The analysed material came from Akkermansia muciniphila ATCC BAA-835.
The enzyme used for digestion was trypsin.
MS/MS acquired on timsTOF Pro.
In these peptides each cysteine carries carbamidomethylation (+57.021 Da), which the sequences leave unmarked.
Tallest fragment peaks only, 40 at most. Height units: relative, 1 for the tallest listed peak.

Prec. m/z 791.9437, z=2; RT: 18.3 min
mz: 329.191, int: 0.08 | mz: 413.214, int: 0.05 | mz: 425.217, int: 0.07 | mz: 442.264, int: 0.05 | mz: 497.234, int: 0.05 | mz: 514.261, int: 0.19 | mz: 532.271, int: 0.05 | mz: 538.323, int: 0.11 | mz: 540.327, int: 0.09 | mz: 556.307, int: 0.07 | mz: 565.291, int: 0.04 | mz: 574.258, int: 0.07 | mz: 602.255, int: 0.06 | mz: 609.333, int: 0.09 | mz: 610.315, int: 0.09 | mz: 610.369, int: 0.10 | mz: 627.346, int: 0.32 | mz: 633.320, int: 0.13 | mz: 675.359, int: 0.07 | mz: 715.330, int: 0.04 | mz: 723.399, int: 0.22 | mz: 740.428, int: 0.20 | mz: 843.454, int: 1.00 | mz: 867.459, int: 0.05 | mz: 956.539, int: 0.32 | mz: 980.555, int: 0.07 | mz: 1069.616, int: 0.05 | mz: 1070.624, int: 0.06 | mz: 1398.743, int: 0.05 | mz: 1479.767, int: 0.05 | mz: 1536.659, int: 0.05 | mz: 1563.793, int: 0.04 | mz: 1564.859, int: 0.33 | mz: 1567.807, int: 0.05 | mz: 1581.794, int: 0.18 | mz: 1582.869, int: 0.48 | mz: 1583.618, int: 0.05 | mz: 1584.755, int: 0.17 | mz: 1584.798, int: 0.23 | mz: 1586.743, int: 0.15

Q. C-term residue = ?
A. Lysine [K].

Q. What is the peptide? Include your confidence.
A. AINNTLLPLTEQQK (99%)

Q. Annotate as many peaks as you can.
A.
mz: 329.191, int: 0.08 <none> | mz: 413.214, int: 0.05 <b4> | mz: 425.217, int: 0.07 <none> | mz: 442.264, int: 0.05 <internal NTLL> | mz: 497.234, int: 0.05 <b5-NH3> | mz: 514.261, int: 0.19 <b5> | mz: 532.271, int: 0.05 <y4> | mz: 538.323, int: 0.11 <none> | mz: 540.327, int: 0.09 <none> | mz: 556.307, int: 0.07 <none> | mz: 565.291, int: 0.04 <none> | mz: 574.258, int: 0.07 <none> | mz: 602.255, int: 0.06 <none> | mz: 609.333, int: 0.09 <b6-H2O> | mz: 610.315, int: 0.09 <b6-NH3> | mz: 610.369, int: 0.10 <none> | mz: 627.346, int: 0.32 <b6> | mz: 633.320, int: 0.13 <y5> | mz: 675.359, int: 0.07 <none> | mz: 715.330, int: 0.04 <none> | mz: 723.399, int: 0.22 <b7-NH3> | mz: 740.428, int: 0.20 <b7> | mz: 843.454, int: 1.00 <y7> | mz: 867.459, int: 0.05 <none> | mz: 956.539, int: 0.32 <y8> | mz: 980.555, int: 0.07 <none> | mz: 1069.616, int: 0.05 <y9> | mz: 1070.624, int: 0.06 <y9 isotope> | mz: 1398.743, int: 0.05 <y12> | mz: 1479.767, int: 0.05 <none> | mz: 1536.659, int: 0.05 <none> | mz: 1563.793, int: 0.04 <none> | mz: 1564.859, int: 0.33 <none> | mz: 1567.807, int: 0.05 <none> | mz: 1581.794, int: 0.18 <none> | mz: 1582.869, int: 0.48 <prec> | mz: 1583.618, int: 0.05 <none> | mz: 1584.755, int: 0.17 <none> | mz: 1584.798, int: 0.23 <none> | mz: 1586.743, int: 0.15 <none>
Looks chimeric with: TEQGWLEQAPLPGR, charge 2, m/z 791.40; its peaks: y3 (329.191) | b5 (602.255) | y6 (610.369) | y9 (980.555)